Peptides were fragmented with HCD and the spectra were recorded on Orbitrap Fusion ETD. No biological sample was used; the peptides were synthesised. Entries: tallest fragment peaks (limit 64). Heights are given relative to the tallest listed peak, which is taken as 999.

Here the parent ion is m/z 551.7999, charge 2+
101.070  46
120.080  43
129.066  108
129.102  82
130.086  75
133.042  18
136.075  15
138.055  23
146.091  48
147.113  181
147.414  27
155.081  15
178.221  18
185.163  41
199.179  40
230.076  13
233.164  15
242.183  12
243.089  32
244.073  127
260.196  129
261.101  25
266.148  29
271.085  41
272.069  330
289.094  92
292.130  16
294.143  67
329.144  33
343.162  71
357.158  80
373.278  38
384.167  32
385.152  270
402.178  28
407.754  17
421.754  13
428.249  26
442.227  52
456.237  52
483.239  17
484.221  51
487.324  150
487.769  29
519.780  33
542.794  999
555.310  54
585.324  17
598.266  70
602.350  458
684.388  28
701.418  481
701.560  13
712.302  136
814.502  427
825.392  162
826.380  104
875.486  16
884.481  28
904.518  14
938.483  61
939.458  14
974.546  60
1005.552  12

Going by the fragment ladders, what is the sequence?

The precursor appears at m/z 551.7999 with charge 2+; its neutral mass is 1101.585 Da.

y-ion series, C-terminus onward, starting at 19.018 (water plus a proton):
y1 147.113: +128.095 = K
y2 260.196: +113.083 = L/I
y3 373.278: +113.082 = L/I
y4 487.324: +114.046 = N
y5 602.350: +115.026 = D
y6 701.418: +99.068 = V
y7 814.502: +113.084 = L/I
Subtracting the last y ion from MH+: 288.09 = perhaps C(+57.02) + Q (order unknown)

From the N-terminus, the b series, with one proton (1.007) as its origin:
b2 289.094: +288.087 = perhaps C(+57.02) + Q (order unknown)
b3 402.178: +113.084 = L/I

These steps get as far as {288.087}LVDNLLK, leaving the gaps open. Leu and Ile weigh the same, so both are written L.

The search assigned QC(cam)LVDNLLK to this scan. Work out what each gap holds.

- QC(cam): calculated 288.089, observed 288.087
Whole peptide: calculated 1101.585 Da, measured 1101.585.

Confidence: 0.99
Annotation:
a1: 101.070
y1-H2O: 129.102
y1-NH3: 130.086
imm(C(cam)): 133.042
y1: 147.113
internal-DN: 230.076
y2-H2O: 242.183
y2: 260.196
a2: 261.101
b2-H2O: 271.085
b2-NH3: 272.069
b2: 289.094
internal-VDN: 329.144
internal-DNL: 343.162
y3: 373.278
b3-H2O: 384.167
b3-NH3: 385.152
b3: 402.178
y7++: 407.754
internal-LVDN: 442.227
internal-DNLL: 456.237
b4-H2O: 483.239
b4-NH3: 484.221
y4: 487.324
y8++: 487.769
precursor-H2O++: 542.794
y5-NH3: 585.324
b5-H2O: 598.266
y5: 602.350
y6-NH3: 684.388
y6: 701.418
b6-H2O: 712.302
y7: 814.502
b7-H2O: 825.392
b7-NH3: 826.380
b8-NH3: 939.458